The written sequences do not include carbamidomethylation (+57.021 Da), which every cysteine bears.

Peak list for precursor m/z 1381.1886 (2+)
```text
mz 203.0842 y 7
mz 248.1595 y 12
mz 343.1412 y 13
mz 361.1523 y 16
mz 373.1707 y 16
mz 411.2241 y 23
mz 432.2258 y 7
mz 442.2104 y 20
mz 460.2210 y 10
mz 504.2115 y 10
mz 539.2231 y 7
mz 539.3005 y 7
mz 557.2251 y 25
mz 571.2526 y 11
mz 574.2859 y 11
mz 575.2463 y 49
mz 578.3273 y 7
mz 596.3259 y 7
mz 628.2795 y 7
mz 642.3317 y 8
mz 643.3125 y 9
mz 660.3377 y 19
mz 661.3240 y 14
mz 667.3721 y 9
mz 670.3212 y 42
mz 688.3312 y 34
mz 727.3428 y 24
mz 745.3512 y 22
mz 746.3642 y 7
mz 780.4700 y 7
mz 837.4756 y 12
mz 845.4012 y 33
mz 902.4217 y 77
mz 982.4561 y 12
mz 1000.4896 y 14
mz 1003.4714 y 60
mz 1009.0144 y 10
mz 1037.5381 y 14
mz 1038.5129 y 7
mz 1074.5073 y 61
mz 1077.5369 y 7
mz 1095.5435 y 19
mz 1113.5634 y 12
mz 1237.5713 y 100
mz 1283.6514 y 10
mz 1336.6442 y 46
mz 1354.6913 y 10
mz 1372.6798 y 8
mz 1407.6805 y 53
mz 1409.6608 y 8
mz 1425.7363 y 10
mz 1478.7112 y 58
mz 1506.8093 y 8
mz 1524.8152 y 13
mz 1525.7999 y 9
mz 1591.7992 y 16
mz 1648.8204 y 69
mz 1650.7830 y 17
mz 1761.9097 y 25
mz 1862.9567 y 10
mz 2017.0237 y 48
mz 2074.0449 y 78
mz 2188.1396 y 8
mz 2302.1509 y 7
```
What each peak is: 248.16 (y2 +TK) | 411.22 (y3 +Y) | 574.29 (y4 +Y) | 661.32 (y5 +S) | 845.40 (y7 +PS) | 902.42 (y8 +G) | 1003.47 (y9 +T) | 1074.51 (y10 +A) | 1237.57 (y11 +Y) | 1336.64 (y12 +V) | 1407.68 (y13 +A) | 1478.71 (y14 +A) | 1591.80 (y15 +L) | 1648.82 (y16 +G) | 1761.91 (y17 +L) | 1862.96 (y18 +T) | 2017.02 (y20 +PG) | 1009.01 (y20^2) | 2074.04 (y21 +G) | 1037.54 (y21^2) | 2302.15 (y23 +DI) | 203.08 (b2 +AM) | 361.15 (b4 +GT) | 460.22 (b5 +V) | 575.25 (b6 +D) | 688.33 (b7 +I) | 745.35 (b8 +G) | 1113.56 (b12) | 1283.65 (b14 +GL) | 1354.69 (b15 +A) | 1425.74 (b16 +A) | 1524.82 (b17 +V) | 643.31 (y5-18) | 343.14 (b4-18) | 442.21 (b5-18) | 670.32 (b7-18) | 727.34 (b8-18) | 982.46 (b11-18) | 1095.54 (b12-18) | 1506.81 (b17-18) | 432.23 (a5) | 660.34 (a7) | 1372.68 (p-17^2) | 373.17 (int. GTVD)
Ranked matches:
1) AMGTVDIGPGTLGLAAVYATGPSSYYTK - 99%
Mods: none
Matched intensity: 86%
Cleavages seen: 22 of 27
Measured neutral mass: 2760.363 Da

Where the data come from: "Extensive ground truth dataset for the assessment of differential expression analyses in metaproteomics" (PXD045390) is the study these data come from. Proteins were subjected to digestion with trypsin. Which instrument and fragmentation? Orbitrap Exploris 480 and HCD.